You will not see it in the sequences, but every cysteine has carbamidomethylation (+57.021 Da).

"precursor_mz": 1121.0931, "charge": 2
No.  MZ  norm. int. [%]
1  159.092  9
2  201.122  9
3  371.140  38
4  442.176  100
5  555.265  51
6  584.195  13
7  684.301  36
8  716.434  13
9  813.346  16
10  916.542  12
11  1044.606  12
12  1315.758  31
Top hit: CLN[Ammonia-loss]ALEELGTLQVTSQILQK
Chance of being right: 40%
Measured neutral mass: 2240.172 Da
Assigned peaks: 201.122 = internal-VT, 371.140 = b3, 442.176 = b4, 555.265 = b5, 684.301 = b6, 716.434 = y6, 813.346 = b7, 916.542 = y8, 1044.606 = y9, 1315.758 = y12

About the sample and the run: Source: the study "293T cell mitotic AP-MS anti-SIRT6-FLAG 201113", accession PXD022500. This sample is of Homo sapiens origin. The sample: strain: HEK293T; material: cells; treatment: paclitaxel (mitotic arrest); time: mitosis; medium: DMEM with 10% fetal bovine serum; extract: anti-FLAG immunoprecipitation, in-gel digest. Protease for the digest: trypsin. Mass spectrometer Q Exactive HF, fragmentation HCD.